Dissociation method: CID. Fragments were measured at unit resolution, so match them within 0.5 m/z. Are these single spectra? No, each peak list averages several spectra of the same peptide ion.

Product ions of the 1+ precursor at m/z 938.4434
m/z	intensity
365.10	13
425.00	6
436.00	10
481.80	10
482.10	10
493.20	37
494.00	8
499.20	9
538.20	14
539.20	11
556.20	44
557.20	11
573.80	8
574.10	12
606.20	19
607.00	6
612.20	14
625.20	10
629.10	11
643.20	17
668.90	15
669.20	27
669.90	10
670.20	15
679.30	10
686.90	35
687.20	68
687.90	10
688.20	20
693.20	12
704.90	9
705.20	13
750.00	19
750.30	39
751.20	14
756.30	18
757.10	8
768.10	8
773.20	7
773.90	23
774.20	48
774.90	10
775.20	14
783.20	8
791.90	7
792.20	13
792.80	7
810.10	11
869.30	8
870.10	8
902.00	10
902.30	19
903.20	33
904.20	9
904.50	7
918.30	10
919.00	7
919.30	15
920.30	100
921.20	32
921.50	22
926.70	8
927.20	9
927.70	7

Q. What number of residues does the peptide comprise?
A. 10 residues in total.

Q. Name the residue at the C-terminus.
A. K = lysine.

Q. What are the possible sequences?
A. GMGSLGAMSK (0.99)

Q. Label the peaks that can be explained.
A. y3 = 365.10, y5 = 493.20, y6 = 606.20, y7 = 693.20, y8 = 750.30, b7 = 574.10, b8 = 705.20, b9 = 792.20, b7-H2O = 556.20, b8-H2O = 687.20, b9-H2O = 774.20, prec-H2O = 920.30, b7-H2O M+1 = 557.20, y8 M+1 = 751.20